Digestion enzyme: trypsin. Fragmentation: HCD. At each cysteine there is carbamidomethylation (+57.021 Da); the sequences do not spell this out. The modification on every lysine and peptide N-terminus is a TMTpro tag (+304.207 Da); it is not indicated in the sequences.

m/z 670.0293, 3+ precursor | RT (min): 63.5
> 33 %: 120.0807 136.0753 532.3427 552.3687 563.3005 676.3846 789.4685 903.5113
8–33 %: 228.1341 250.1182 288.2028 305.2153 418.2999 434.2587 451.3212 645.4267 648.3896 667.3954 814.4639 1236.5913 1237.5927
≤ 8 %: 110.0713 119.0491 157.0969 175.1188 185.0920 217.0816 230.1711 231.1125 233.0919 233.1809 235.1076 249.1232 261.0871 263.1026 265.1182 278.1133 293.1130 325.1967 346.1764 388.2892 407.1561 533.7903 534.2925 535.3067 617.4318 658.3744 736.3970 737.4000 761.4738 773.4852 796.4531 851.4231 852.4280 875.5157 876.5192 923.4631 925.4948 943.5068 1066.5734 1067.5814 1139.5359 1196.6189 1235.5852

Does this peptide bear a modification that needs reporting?
None.

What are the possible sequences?
LNIQPSEADYAVDIR
Match confidence: 99%

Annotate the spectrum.
136.0753	immonium Y
532.3427	b2
288.2028	y2
305.2153	cleaved tag
418.2999	b1
645.4267	b3
175.1188	y1
773.4852	b4
736.3970	y6
617.4318	a3
1235.5852	y11
852.4280	y7 13C
851.4231	y7

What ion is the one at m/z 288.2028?
Assignment for m/z 288.2028: y2, i.e. the last 2 residues (IR), charge 1+.

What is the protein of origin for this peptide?
UDP-glucose:glycoprotein glucosyltransferase 1 (UGGT1, Q9NYU2), residues 440 to 454.